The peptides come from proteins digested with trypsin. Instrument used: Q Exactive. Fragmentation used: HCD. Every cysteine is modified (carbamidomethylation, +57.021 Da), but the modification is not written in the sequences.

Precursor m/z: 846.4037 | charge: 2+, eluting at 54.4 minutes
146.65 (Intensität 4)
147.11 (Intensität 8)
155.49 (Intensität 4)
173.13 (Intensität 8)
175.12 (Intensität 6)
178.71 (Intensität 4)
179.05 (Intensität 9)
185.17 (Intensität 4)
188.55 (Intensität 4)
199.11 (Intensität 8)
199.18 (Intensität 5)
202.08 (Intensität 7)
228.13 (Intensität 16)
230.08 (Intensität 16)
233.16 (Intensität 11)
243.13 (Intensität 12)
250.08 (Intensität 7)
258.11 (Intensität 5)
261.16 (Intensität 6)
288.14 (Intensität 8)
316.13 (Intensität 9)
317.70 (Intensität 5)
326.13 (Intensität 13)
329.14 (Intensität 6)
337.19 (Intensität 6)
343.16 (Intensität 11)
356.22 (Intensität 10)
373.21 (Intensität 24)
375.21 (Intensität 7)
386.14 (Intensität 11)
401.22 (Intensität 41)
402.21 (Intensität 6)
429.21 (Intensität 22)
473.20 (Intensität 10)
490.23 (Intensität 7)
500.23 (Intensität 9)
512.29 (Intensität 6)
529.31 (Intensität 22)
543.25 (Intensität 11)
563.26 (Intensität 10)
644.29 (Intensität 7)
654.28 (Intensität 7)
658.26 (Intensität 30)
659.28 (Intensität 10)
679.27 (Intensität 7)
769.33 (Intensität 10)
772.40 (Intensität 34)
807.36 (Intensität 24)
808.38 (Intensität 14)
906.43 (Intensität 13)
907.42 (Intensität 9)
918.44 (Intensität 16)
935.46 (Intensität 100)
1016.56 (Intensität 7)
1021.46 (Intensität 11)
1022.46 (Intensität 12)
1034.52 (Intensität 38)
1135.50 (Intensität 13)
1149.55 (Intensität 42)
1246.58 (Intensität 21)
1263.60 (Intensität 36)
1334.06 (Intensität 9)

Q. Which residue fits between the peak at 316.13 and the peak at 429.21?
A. A residue mass of 113.08, that of leucine or isoleucine (L/I), matches the observed gap of 113.08.

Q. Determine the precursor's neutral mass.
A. 1690.793 Da, where the mass equals 2 times (m/z − 1.00728).

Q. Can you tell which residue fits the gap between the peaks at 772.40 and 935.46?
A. It works out to 163.06, which fits tyrosine (Y) (residue mass 163.06).

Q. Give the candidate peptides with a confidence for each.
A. [Gln->pyro-Glu]-QGFLNDVYNERPEK [99%]

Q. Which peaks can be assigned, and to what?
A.
| m/z | ion |
|---|---|
| 147.11 | y1 |
| 202.08 | internal-ND-CO |
| 228.13 | internal-LN |
| 230.08 | internal-ND |
| 233.16 | internal-FL-CO |
| 261.16 | internal-FL |
| 288.14 | a3 |
| 316.13 | b3 |
| 329.14 | internal-NDV |
| 343.16 | internal-LND |
| 373.21 | y3 |
| 401.22 | a4 |
| 429.21 | b4 |
| 490.23 | internal-FLND |
| 529.31 | y4 |
| 543.25 | b5 |
| 772.40 | y6 |
| 918.44 | y7-NH3 |
| 935.46 | y7 |
| 1034.52 | y8 |
| 1149.55 | y9 |
| 1246.58 | y10-NH3 |
| 1263.60 | y10 |